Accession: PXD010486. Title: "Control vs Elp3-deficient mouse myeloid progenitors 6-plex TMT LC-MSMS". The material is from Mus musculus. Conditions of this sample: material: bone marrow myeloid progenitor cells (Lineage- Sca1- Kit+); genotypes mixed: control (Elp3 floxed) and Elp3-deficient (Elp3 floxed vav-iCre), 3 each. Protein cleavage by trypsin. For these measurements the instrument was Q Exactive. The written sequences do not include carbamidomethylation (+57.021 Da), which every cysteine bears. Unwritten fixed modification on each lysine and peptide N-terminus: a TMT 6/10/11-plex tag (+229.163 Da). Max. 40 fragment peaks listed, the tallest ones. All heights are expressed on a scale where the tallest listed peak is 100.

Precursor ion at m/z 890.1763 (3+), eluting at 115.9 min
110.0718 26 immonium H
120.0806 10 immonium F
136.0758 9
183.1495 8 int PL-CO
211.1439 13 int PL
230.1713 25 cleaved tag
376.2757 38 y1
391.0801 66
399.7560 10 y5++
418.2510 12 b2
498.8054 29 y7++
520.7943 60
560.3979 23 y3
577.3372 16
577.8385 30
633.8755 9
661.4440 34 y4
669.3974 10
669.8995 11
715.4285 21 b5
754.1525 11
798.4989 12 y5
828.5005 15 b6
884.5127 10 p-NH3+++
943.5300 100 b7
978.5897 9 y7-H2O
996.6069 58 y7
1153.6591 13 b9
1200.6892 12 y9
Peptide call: STPSLLDPLLAMGFPTHTALK [0.99]
Error: -0.2 ppm | Protein: Ubiquitin-associated and SH3 domain-containing protein A (Ubash3a, Q3V3E1) | Position in protein: 20-40 | Order not shown by the fragments: S1-T2, P3-L5, P8-L9, L10-M12, G13-F14, P15-T16, A19-L20